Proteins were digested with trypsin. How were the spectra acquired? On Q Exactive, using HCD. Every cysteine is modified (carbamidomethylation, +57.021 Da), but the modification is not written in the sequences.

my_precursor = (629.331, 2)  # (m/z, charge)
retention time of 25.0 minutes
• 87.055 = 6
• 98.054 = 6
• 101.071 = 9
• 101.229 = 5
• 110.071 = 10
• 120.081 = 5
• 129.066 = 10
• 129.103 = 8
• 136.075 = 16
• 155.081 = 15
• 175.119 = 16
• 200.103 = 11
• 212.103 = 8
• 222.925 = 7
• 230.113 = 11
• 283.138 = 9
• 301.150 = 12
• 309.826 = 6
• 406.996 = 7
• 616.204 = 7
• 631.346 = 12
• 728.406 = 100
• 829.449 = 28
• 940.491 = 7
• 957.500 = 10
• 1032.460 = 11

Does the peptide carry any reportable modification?
No, there is none to report.

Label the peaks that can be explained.
y1 +R (175.119), y7 (631.346), y8 +P (728.406), y9 +T (829.449), y10 +Q (957.500), b2 +AG (129.066), b3 +A (200.103), b4 +T (301.150), y10-17 (940.491), b4-18 (283.138), a2 (101.071), internal PG (155.081), internal PGG (212.103), internal TQ (230.113)

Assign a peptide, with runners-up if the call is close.
AGATQTPGGTGALR (confident, 99%)

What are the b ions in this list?
b2, b3 and b4.